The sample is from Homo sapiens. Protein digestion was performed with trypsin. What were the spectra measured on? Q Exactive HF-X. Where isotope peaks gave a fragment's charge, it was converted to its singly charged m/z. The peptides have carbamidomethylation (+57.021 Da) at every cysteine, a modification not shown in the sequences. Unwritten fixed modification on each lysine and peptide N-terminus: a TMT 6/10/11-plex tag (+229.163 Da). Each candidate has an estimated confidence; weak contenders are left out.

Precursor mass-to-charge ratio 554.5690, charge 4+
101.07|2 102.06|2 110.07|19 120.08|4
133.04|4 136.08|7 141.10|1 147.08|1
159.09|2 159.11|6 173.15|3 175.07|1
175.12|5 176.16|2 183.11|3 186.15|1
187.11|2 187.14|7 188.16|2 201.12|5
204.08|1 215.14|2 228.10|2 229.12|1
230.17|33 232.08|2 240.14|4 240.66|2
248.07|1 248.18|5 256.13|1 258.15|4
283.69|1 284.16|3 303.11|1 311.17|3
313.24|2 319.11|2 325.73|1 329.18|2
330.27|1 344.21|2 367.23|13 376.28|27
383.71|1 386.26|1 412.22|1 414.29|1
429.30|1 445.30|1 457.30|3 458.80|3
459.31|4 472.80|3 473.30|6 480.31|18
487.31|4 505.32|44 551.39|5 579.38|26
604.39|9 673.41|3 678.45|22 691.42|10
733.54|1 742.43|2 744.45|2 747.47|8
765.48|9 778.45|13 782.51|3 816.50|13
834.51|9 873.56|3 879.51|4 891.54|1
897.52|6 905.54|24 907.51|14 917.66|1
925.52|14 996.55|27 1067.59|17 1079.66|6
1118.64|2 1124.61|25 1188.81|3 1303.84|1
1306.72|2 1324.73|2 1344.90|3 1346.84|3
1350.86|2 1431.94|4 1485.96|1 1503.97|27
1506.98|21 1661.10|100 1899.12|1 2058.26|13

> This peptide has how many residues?
Number of residues: 17.

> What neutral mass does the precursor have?
2214.247 Da; that is (m/z − 1.00728) times 4.

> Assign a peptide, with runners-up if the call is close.
HIVVSCAAGVTISSVEK (confident)

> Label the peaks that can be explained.
505.32 -> y2+ | 230.17 -> tag ion | 376.28 -> y1+ | 996.55 -> b7+ | 579.38 -> b3+ | 1124.61 -> b9+ | 678.45 -> b4+ | 110.07 -> immonium H | 480.31 -> b2+ | 1067.59 -> b8+ | 907.51 -> b6-H2O+ | 925.52 -> b6+ | 778.45 -> y5+ | 367.23 -> b1+ | 691.42 -> y4+ | 765.48 -> b5+ | 604.39 -> y3+ | 747.47 -> b5-H2O+ | 187.14 -> int. TI-CO | 159.11 -> int. VS-CO | 897.52 -> a6+ | 551.39 -> a3+ | 201.12 -> int. VT | 240.14 -> int. GVT-H2O | 133.04 -> immonium C(cam) | 487.31 -> y2-H2O+ | 258.15 -> int. GVT | 183.11 -> int. VT-H2O | 673.41 -> y4-H2O+ | 1306.72 -> b11-H2O+ | 187.11 -> int. VS | 1324.73 -> b11+ | 240.66 -> b2++ | 102.06 -> immonium E | 329.18 -> int. AGVT | 232.08 -> int. CA | 215.14 -> int. TI | 319.11 -> int. SCA | 891.54 -> y6+ | 248.07 -> int. SC | 147.08 -> int. SS-CO | 175.07 -> int. SS | 229.12 -> int. VE | 303.11 -> int. CAA | 204.08 -> int. CA-CO

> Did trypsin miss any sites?
Missed sites: 0.

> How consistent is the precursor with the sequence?
The m/z calculates to 554.5685, so the error is +1.0 ppm.

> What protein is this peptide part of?
Pyrroline-5-carboxylate reductase 2 (PYCR2, Q96C36), residues 90 to 106.

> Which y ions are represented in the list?
y1, y2, y3, y4, y5 and y6.